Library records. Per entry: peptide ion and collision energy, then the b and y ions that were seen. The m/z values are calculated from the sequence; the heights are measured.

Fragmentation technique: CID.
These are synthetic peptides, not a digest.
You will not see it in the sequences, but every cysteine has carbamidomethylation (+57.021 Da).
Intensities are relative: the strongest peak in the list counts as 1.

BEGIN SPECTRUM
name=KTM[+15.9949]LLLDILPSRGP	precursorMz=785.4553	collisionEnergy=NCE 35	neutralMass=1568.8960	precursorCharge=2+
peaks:
{230.15, 0.01} = b2
{329.19, 0.02} = y3
{370.23, 0.01} = y7++
{377.19, 0.01} = b3
{416.23, 0.03} = y4
{416.24, 0.03} = b7++
{484.28, 0.01} = y9++
{490.27, 0.03} = b4
{513.28, 1.00} = y5
{529.32, 0.01} = b9++
{577.85, 0.01} = b10++
{597.37, 0.01} = y11++
{603.35, 0.11} = b5
{621.36, 0.01} = b11++
{626.36, 0.40} = y6
{670.88, 0.02} = y12++
{699.41, 0.18} = b12++
{716.44, 0.13} = b6
{721.41, 0.04} = y13++
{727.92, 0.27} = b13++
{739.45, 0.62} = y7
{831.46, 0.30} = b7
{854.47, 0.47} = y8
{944.55, 0.18} = b8
{967.56, 0.48} = y9
{1057.63, 0.45} = b9
{1080.64, 0.17} = y10
{1154.69, 0.01} = b10
{1193.73, 0.09} = y11
{1241.72, 0.01} = b11
{1340.76, 0.05} = y12
{1397.82, 0.01} = b12
{1441.81, 0.05} = y13
{1454.84, 0.01} = b13
END SPECTRUM

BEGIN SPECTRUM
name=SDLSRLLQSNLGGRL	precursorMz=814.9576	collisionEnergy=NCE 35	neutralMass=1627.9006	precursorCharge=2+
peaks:
{288.20, 0.01} = y2
{316.15, 0.01} = b3
{345.22, 0.01} = y3
{393.23, 0.01} = b7++
{402.25, 0.01} = y4
{403.18, 0.01} = b4
{457.26, 0.01} = b8++
{479.28, 0.01} = y9++
{500.77, 0.01} = b9++
{515.33, 0.01} = y5
{559.28, 0.02} = b5
{614.34, 0.01} = b11++
{629.37, 0.02} = y6
{642.85, 0.01} = b12++
{657.39, 0.13} = y12++
{671.36, 0.01} = b13++
{672.37, 0.01} = b6
{713.93, 1.00} = y13++
{716.40, 0.04} = y7
{749.41, 0.18} = b14++
{771.44, 0.03} = y14++
{785.45, 0.04} = b7
{844.46, 0.04} = y8
{913.51, 0.03} = b8
{957.55, 0.05} = y9
{1000.54, 0.01} = b9
{1070.63, 0.05} = y10
{1114.59, 0.02} = b10
{1226.73, 0.01} = y11
{1227.67, 0.02} = b11
{1284.69, 0.02} = b12
{1313.76, 0.01} = y12
{1341.71, 0.01} = b13
{1426.85, 0.01} = y13
{1497.81, 0.01} = b14
{1541.88, 0.01} = y14
END SPECTRUM

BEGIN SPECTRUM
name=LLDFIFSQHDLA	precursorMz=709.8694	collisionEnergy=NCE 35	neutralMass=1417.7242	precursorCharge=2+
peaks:
{203.14, 0.01} = y2
{227.18, 0.03} = b2
{318.17, 0.01} = y3
{342.20, 0.07} = b3
{409.20, 0.01} = y7++
{455.22, 0.05} = y4
{465.74, 0.01} = y8++
{489.27, 0.14} = b4
{539.27, 0.01} = y9++
{551.29, 0.02} = b9++
{583.28, 0.05} = y5
{596.79, 0.02} = y10++
{602.35, 0.22} = b5
{608.80, 0.60} = b10++
{653.33, 0.05} = y11++
{665.35, 1.00} = b11++
{670.32, 0.32} = y6
{749.42, 0.19} = b6
{817.38, 0.46} = y7
{836.46, 0.04} = b7
{930.47, 0.14} = y8
{964.51, 0.04} = b8
{1077.54, 0.09} = y9
{1101.57, 0.05} = b9
{1192.56, 0.18} = y10
{1216.60, 0.19} = b10
{1305.65, 0.01} = y11
{1329.68, 0.01} = b11
END SPECTRUM

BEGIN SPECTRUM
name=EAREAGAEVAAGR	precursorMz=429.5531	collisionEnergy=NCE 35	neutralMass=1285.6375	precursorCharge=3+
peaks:
{152.09, 0.01} = y3++
{175.12, 0.01} = y1
{179.10, 0.01} = b3++
{187.61, 0.02} = y4++
{201.09, 0.03} = b2
{232.14, 0.22} = y2
{237.15, 0.17} = y5++
{279.14, 0.01} = b5++
{301.67, 0.06} = y6++
{303.18, 0.52} = y3
{307.65, 0.01} = b6++
{337.19, 0.02} = y7++
{343.17, 0.05} = b7++
{357.19, 0.03} = b3
{365.70, 0.01} = y8++
{374.21, 1.00} = y4
{401.21, 0.01} = y9++
{407.69, 0.37} = b8++
{457.22, 0.74} = b9++
{465.74, 0.01} = y10++
{473.28, 0.35} = y5
{486.23, 0.01} = b4
{492.74, 0.28} = b10++
{528.26, 0.16} = b11++
{543.79, 0.04} = y11++
{557.27, 0.02} = b5
{579.30, 0.03} = y12++
{602.33, 0.07} = y6
{614.29, 0.02} = b6
{673.36, 0.01} = y7
{685.33, 0.06} = b7
{730.38, 0.01} = y8
{814.37, 0.15} = b8
{913.44, 0.01} = b9
{984.47, 0.01} = b10
END SPECTRUM

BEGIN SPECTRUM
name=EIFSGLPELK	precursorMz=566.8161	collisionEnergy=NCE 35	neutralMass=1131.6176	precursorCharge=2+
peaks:
{243.13, 0.07} = b2
{260.20, 0.04} = y2
{300.19, 0.01} = y5++
{328.70, 0.01} = y6++
{372.22, 0.08} = y7++
{389.24, 0.01} = y3
{390.20, 0.03} = b3
{445.75, 0.21} = y8++
{477.23, 0.03} = b4
{486.29, 1.00} = y4
{502.29, 0.01} = y9++
{534.26, 0.02} = b5
{599.38, 0.08} = y5
{647.34, 0.09} = b6
{656.40, 0.25} = y6
{743.43, 0.25} = y7
{744.39, 0.06} = b7
{873.44, 0.02} = b8
{890.50, 0.32} = y8
{986.52, 0.02} = b9
{1003.58, 0.01} = y9
END SPECTRUM

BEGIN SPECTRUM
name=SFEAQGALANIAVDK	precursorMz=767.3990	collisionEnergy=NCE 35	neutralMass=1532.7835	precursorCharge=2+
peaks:
{235.11, 0.06} = b2
{262.14, 0.11} = y2
{361.21, 0.14} = y3
{364.15, 0.10} = b3
{422.25, 0.01} = y8++
{432.25, 0.25} = y4
{435.19, 0.12} = b4
{486.28, 0.01} = y10++
{545.33, 0.18} = y5
{550.31, 0.03} = y11++
{563.25, 0.18} = b5
{585.83, 0.06} = y12++
{620.27, 0.10} = b6
{650.35, 0.13} = y13++
{659.37, 0.50} = y6
{691.30, 0.16} = b7
{723.88, 0.06} = y14++
{730.41, 0.79} = y7
{804.39, 0.25} = b8
{843.49, 0.57} = y8
{875.43, 0.23} = b9
{914.53, 0.33} = y9
{971.55, 1.00} = y10
{989.47, 0.07} = b10
{1099.61, 0.30} = y11
{1102.55, 0.20} = b11
{1170.65, 0.20} = y12
{1173.59, 0.14} = b12
{1272.66, 0.20} = b13
{1299.69, 0.05} = y13
{1387.69, 0.06} = b14
END SPECTRUM

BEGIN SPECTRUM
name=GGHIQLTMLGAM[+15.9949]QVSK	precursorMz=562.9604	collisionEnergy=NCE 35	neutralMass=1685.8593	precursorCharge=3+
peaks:
{167.11, 0.01} = y3++
{183.10, 0.04} = b4++
{234.14, 0.14} = y2
{247.13, 0.01} = b5++
{252.11, 0.01} = b3
{303.67, 0.04} = b6++
{304.66, 0.03} = y5++
{333.21, 0.06} = y3
{340.18, 0.07} = y6++
{354.20, 0.04} = b7++
{365.19, 0.04} = b4
{368.69, 0.22} = y7++
{419.72, 0.22} = b8++
{425.23, 0.26} = y8++
{461.27, 0.11} = y4
{476.26, 0.86} = b9++
{490.75, 0.17} = y9++
{504.77, 0.34} = b10++
{540.29, 0.09} = b11++
{606.34, 0.05} = b6
{608.31, 0.18} = y5
{613.80, 0.21} = b12++
{661.84, 0.03} = y12++
{677.83, 0.11} = b13++
{679.34, 0.19} = y6
{707.38, 0.16} = b7
{727.37, 0.72} = b14++
{736.37, 1.00} = y7
{770.88, 0.69} = b15++
{786.92, 0.11} = y14++
{815.43, 0.04} = y15++
{838.42, 0.23} = b8
{849.45, 0.11} = y8
{951.51, 0.08} = b9
{980.49, 0.03} = y9
{1008.53, 0.02} = b10
END SPECTRUM

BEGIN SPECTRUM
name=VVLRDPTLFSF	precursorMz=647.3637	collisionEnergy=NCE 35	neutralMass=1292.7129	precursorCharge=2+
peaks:
{199.14, 0.03} = b2
{253.12, 0.35} = y2
{292.18, 0.01} = b5++
{312.23, 0.01} = b3
{391.23, 0.01} = b7++
{400.19, 0.26} = y3
{447.77, 0.04} = b8++
{468.33, 0.08} = b4
{491.75, 0.04} = y8++
{513.27, 0.05} = y4
{521.31, 0.33} = b9++
{548.30, 0.08} = y9++
{564.82, 1.00} = b10++
{583.36, 0.10} = b5
{597.83, 0.02} = y10++
{614.32, 0.02} = y5
{680.41, 0.02} = b6
{711.37, 0.07} = y6
{781.46, 0.10} = b7
{826.40, 0.06} = y7
{894.54, 0.59} = b8
{982.50, 0.05} = y8
{1041.61, 0.70} = b9
{1095.58, 0.12} = y9
{1128.64, 0.05} = b10
{1194.65, 0.01} = y10
END SPECTRUM

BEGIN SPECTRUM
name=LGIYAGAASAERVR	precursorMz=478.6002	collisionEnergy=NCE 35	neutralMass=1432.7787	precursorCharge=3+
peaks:
{171.11, 0.02} = b2
{175.12, 0.01} = y1
{215.65, 0.01} = y3++
{274.19, 0.01} = y2
{280.17, 0.01} = y4++
{284.20, 0.05} = b3
{315.69, 0.01} = y5++
{359.20, 0.01} = y6++
{394.72, 0.01} = y7++
{430.24, 0.02} = y8++
{430.29, 0.02} = y3
{447.26, 0.02} = b4
{458.75, 0.21} = y9++
{494.27, 0.37} = y10++
{518.30, 0.04} = b5
{559.33, 0.01} = y4
{575.32, 0.01} = b6
{575.80, 1.00} = y11++
{580.81, 0.01} = b12++
{632.34, 0.19} = y12++
{646.36, 0.01} = b7
{660.85, 0.27} = y13++
{717.39, 0.01} = b8
{717.40, 0.01} = y6
{788.44, 0.01} = y7
{804.43, 0.01} = b9
{859.47, 0.01} = y8
{875.46, 0.01} = b10
{987.53, 0.01} = y10
{1004.50, 0.01} = b11
END SPECTRUM

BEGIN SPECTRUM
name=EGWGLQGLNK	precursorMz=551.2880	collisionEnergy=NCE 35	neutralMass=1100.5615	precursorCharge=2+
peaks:
{187.07, 0.09} = b2
{261.16, 0.40} = y2
{280.16, 0.01} = y5++
{336.71, 0.01} = y6++
{365.22, 0.02} = y7++
{373.15, 0.09} = b3
{374.24, 0.10} = y3
{430.17, 0.05} = b4
{431.26, 1.00} = y4
{458.26, 0.45} = y8++
{486.77, 0.02} = y9++
{543.26, 0.25} = b5
{559.32, 0.59} = y5
{671.31, 0.09} = b6
{672.40, 0.24} = y6
{728.34, 0.03} = b7
{729.43, 0.67} = y7
{841.42, 0.12} = b8
{915.50, 0.04} = y8
{955.46, 0.05} = b9
{972.53, 0.01} = y9
END SPECTRUM

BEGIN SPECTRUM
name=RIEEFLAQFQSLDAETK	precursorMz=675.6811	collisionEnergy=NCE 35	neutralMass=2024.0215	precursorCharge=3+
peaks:
{200.12, 0.03} = b3++
{248.16, 0.24} = y2
{264.64, 0.01} = b4++
{270.19, 0.01} = b2
{282.14, 0.01} = y5++
{338.18, 0.01} = b5++
{338.68, 0.01} = y6++
{377.20, 0.14} = y3
{382.20, 0.01} = y7++
{394.72, 0.13} = b6++
{399.24, 0.06} = b3
{430.24, 0.36} = b7++
{446.22, 0.09} = y8++
{448.24, 0.25} = y4
{494.27, 0.19} = b8++
{519.76, 0.38} = y9++
{528.28, 0.18} = b4
{563.27, 0.52} = y5
{567.80, 1.00} = b9++
{583.79, 0.27} = y10++
{619.31, 0.26} = y11++
{631.83, 0.47} = b10++
{675.35, 0.01} = b5
{675.85, 0.01} = y12++
{676.35, 0.03} = y6
{731.89, 0.40} = b12++
{749.38, 0.02} = y13++
{763.38, 0.96} = y7
{788.43, 0.55} = b6
{789.40, 0.59} = b13++
{813.90, 0.02} = y14++
{824.92, 0.51} = b14++
{859.47, 0.41} = b7
{878.43, 0.02} = y15++
{889.44, 0.95} = b15++
{891.44, 0.64} = y8
{939.97, 0.43} = b16++
{987.53, 0.71} = b8
{1038.51, 0.41} = y9
{1134.59, 0.14} = b9
{1166.57, 0.09} = y10
{1237.61, 0.03} = y11
{1262.65, 0.01} = b10
{1349.68, 0.01} = b11
{1350.69, 0.01} = y12
{1462.77, 0.01} = b12
{1868.93, 0.01} = y16
END SPECTRUM

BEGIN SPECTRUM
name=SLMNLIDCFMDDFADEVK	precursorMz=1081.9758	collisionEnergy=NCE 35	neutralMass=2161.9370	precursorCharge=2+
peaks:
{332.16, 0.02} = b3
{375.22, 0.06} = y3
{446.21, 0.03} = b4
{490.25, 0.09} = y4
{535.23, 0.03} = y9++
{559.29, 0.16} = b5
{561.29, 0.28} = y5
{672.37, 0.17} = b6
{708.36, 0.31} = y6
{746.29, 0.06} = y12++
{787.40, 0.16} = b7
{802.83, 0.08} = y13++
{823.38, 0.28} = y7
{859.38, 0.13} = y14++
{916.40, 0.23} = y15++
{938.41, 0.40} = y8
{947.43, 0.19} = b8
{981.92, 0.13} = y16++
{1038.46, 0.83} = y17++
{1069.45, 0.32} = y9
{1094.50, 0.06} = b9
{1216.52, 0.28} = y10
{1225.54, 0.13} = b10
{1340.57, 0.05} = b11
{1376.55, 0.26} = y11
{1455.60, 0.10} = b12
{1491.58, 1.00} = y12
{1602.66, 0.04} = b13
{1604.66, 0.32} = y13
{1673.70, 0.06} = b14
{1717.74, 0.04} = y14
{1788.73, 0.05} = b15
{1831.79, 0.01} = y15
{1917.77, 0.04} = b16
{1962.83, 0.01} = y16
END SPECTRUM

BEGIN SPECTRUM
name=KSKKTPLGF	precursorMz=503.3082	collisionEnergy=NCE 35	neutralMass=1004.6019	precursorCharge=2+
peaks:
{166.09, 0.06} = y1
{216.13, 0.09} = b2
{223.11, 0.10} = y2
{287.19, 0.01} = b5++
{335.72, 0.01} = b6++
{336.19, 0.03} = y3
{344.23, 0.12} = b3
{392.26, 0.33} = b7++
{395.74, 0.04} = y7++
{420.77, 0.30} = b8++
{433.24, 0.31} = y4
{439.26, 0.38} = y8++
{472.32, 0.27} = b4
{534.29, 0.21} = y5
{573.37, 0.10} = b5
{662.39, 0.25} = y6
{670.42, 0.02} = b6
{783.51, 0.13} = b7
{790.48, 0.30} = y7
{840.53, 0.03} = b8
{877.51, 1.00} = y8
END SPECTRUM